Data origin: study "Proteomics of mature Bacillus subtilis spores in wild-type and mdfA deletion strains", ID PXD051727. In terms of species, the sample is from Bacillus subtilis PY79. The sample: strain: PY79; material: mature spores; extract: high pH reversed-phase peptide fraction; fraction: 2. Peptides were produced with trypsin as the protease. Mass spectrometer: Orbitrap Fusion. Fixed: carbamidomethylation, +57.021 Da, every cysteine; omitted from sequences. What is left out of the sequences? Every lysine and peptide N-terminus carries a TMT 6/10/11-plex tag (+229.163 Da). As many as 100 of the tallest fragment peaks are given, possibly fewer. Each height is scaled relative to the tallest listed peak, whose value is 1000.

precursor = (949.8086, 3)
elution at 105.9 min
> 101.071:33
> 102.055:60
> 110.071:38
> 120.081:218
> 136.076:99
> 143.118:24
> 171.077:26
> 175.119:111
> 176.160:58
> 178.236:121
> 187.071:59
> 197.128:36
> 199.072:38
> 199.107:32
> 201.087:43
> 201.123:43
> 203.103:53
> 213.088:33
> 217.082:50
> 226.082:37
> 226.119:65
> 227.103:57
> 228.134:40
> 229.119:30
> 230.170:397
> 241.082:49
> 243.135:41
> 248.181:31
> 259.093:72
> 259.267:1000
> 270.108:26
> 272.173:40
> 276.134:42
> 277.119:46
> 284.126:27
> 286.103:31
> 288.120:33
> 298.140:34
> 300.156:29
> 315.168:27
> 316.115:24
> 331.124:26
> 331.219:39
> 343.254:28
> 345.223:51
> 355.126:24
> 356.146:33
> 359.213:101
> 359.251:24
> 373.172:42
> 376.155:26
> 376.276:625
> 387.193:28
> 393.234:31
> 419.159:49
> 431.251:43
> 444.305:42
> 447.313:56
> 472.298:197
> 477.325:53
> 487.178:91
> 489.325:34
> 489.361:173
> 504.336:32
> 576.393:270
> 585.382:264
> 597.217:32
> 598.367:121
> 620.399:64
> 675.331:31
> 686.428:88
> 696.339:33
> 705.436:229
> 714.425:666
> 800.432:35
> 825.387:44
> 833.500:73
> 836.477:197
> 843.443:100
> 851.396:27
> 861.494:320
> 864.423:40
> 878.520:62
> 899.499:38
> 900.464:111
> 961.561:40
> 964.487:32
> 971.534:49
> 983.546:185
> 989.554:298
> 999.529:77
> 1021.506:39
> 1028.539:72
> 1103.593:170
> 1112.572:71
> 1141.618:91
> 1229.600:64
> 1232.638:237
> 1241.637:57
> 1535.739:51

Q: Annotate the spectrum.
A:
- immonium Q, 101.071
- immonium E, 102.055
- immonium F, 120.081
- int(DA), 187.071
- int(ES-H2O), 199.072
- int(AE), 201.087
- int(SL), 201.123
- int(ES), 217.082
- whole tag, 230.170
- int(EE-H2O), 241.082
- int(LE), 243.135
- int(EE), 259.093
- int(TDA-H2O), 270.108
- int(FQ), 276.134
- int(EF), 277.119
- int(TDA), 288.120
- int(DAE), 316.115
- int(NES), 331.124
- a1+, 331.219
- b1+, 359.213
- y1-NH3+, 359.251
- y1+, 376.276
- a2+, 444.305
- b2+, 472.298
- y2+, 489.361
- y3+, 576.393
- b3+, 585.382
- a4+, 686.428
- y4+, 705.436
- b4+, 714.425
- a5+, 833.500
- y5+, 836.477
- b5+, 861.494
- a6+, 961.561
- b6-H2O+, 971.534
- y6+, 983.546
- b6+, 989.554
- b7+, 1103.593
- b8+, 1232.638
- y8+, 1241.637
- b11+, 1535.739

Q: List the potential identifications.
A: EILEFQNESTDAEEFMESLK
Posterior probability: 0.99
Likely interfering peptide: IENQEGVDNIDAILEVSDGLM(ox)VAR, charge 3, m/z 949.16; its peaks: y1+ 175.119, y3+ 345.223, b5+ 843.443, y8+ 864.423, b6+ 900.464, b7+ 999.529